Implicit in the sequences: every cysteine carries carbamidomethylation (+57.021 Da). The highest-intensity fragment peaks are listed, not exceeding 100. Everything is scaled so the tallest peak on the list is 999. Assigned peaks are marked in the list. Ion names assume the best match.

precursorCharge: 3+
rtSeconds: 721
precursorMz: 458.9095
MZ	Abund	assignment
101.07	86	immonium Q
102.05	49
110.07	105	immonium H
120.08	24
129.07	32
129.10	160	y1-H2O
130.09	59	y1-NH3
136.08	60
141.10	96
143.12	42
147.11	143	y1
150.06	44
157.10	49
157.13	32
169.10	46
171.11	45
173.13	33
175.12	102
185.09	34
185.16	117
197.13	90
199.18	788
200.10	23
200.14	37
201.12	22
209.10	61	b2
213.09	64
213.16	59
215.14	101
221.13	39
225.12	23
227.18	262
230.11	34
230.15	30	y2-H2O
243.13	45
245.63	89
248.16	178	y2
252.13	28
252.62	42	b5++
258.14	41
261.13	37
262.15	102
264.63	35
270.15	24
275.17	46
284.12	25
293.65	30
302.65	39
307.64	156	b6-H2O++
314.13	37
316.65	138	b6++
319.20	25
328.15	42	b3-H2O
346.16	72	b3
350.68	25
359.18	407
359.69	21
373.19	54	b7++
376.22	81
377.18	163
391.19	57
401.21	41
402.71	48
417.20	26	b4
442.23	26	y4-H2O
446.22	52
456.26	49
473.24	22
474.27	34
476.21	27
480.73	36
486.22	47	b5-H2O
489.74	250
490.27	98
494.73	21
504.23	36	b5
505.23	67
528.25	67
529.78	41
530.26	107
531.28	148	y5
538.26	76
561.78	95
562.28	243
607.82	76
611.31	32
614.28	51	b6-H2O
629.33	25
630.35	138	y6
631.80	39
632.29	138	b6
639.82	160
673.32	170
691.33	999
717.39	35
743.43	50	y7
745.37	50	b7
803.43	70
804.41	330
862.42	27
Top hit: HAHASQIVAPDTK - 99%
Chemical formula: C59H95N19O19; Calculated monoisotopic mass: 1373.7052 Da; Precursor mass error: +1.1 ppm; Cleavages seen: 9 of 12; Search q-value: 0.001; Neutral mass: 1373.707 Da; Stretches of unproven order: H1-A2, A9-D11

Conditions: The peptides result from digestion with trypsin. Instrument: Orbitrap Exploris 480; fragmentation: HCD.